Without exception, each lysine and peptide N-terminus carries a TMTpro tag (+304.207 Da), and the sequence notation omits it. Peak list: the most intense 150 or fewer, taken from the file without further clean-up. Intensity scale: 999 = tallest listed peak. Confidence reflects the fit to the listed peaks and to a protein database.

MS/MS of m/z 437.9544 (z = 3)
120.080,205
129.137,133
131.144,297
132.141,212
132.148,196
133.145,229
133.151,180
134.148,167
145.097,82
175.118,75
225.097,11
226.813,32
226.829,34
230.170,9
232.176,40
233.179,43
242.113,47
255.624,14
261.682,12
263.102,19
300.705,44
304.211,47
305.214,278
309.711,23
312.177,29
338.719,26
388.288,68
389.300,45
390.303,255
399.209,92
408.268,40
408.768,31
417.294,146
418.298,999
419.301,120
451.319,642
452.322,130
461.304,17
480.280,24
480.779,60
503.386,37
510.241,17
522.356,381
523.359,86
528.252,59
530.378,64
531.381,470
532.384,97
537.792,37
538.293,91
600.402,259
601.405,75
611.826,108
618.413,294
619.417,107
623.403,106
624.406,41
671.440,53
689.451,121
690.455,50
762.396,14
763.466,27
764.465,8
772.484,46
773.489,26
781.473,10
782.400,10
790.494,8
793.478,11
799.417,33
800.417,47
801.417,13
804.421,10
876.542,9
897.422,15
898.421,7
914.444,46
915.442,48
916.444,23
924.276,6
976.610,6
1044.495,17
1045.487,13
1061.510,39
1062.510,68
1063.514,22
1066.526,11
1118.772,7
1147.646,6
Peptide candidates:
#1 IISATAK (99%)
Formula: C47[13C]14H108N10[15N]4O16
Error: -0.4 ppm
Intensity explained: 74%
Cleavages seen: 6 of 6
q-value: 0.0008
Observed mass: 1310.841 Da
Peak annotations:
m/z 129.137: tag reporter
m/z 131.144: tag reporter
m/z 132.141: tag reporter
m/z 132.148: tag reporter
m/z 133.145: tag reporter
m/z 133.151: tag reporter
m/z 134.148: tag reporter
m/z 261.682: y2 2+
m/z 305.214: tag ion
m/z 338.719: y4-H2O 2+
m/z 390.303: a1
m/z 418.298: b1
m/z 419.301: b1 iso1
m/z 451.319: y1
m/z 452.322: y1 iso1
m/z 503.386: a2
m/z 522.356: y2
m/z 523.359: y2 iso1
m/z 531.381: b2
m/z 532.384: b2 iso1
m/z 600.402: b3-H2O
m/z 601.405: b3-H2O iso1
m/z 618.413: b3
m/z 619.417: b3 iso1
m/z 623.403: y3
m/z 624.406: y3 iso1
m/z 671.440: b4-H2O
m/z 689.451: b4
m/z 690.455: b4 iso1
m/z 763.466: y5-H2O
m/z 764.465: y5-H2O iso1
m/z 772.484: b5-H2O
m/z 773.489: b5-H2O iso1
m/z 781.473: y5
m/z 790.494: b5
m/z 876.542: y6-H2O

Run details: Proteolysis: trypsin. The spectra were recorded on Orbitrap Fusion Lumos.